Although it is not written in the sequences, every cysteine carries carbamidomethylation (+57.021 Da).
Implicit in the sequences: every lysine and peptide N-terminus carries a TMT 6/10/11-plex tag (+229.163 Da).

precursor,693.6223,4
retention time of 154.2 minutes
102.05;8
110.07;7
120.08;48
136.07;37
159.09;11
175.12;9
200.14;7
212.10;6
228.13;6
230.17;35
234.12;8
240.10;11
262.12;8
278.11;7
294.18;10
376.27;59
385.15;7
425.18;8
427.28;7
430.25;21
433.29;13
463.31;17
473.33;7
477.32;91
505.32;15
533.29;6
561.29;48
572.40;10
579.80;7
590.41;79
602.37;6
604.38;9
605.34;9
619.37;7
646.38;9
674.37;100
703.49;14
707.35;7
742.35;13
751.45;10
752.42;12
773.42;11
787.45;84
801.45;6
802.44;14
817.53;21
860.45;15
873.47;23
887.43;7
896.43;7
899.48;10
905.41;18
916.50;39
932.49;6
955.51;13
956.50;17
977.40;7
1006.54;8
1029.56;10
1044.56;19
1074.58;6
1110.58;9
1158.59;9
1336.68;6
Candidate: AEMLIEQNTDGVNFYNILTK (secure, 99%)
Mods: only the fixed ones
Chemical formula: C118[13C]8H201N27[15N]2O38S
Calculated monoisotopic mass: 2770.4617 Da
Mass error: -0.6 ppm
Bonds covered: 12 of 19
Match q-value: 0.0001
Source protein: Carboxypeptidase (SCPEP1, A0ABI7ZWC6)
Species: Felis catus
Order not shown by the fragments: A1-E2, T9-Y15
Annotated peaks:
immonium E: 102.05
immonium F: 120.08
immonium Y: 136.07
internal NI-CO: 200.14
internal NI: 228.13
tag ion: 230.17
internal NF-CO: 234.12
internal NF: 262.12
internal YN: 278.11
y1: 376.27
internal NFY: 425.18
b2: 430.25
y2: 477.32
a3: 533.29
b3: 561.29
y3-H2O: 572.40
y3: 590.41
a4: 646.38
b4: 674.37
y4: 703.49
b5: 787.45
y5: 817.53
b6: 916.50
b7: 1044.56
b8: 1158.59

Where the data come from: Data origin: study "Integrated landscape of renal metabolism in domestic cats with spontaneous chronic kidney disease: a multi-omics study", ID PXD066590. This sample is of Felis catus origin. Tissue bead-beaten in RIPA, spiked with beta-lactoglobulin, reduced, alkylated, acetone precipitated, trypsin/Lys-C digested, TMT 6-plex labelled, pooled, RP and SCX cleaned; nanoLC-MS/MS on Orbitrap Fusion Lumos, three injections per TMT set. The proteins were cleaved with trypsin. The instrument in this experiment was Orbitrap Fusion Lumos.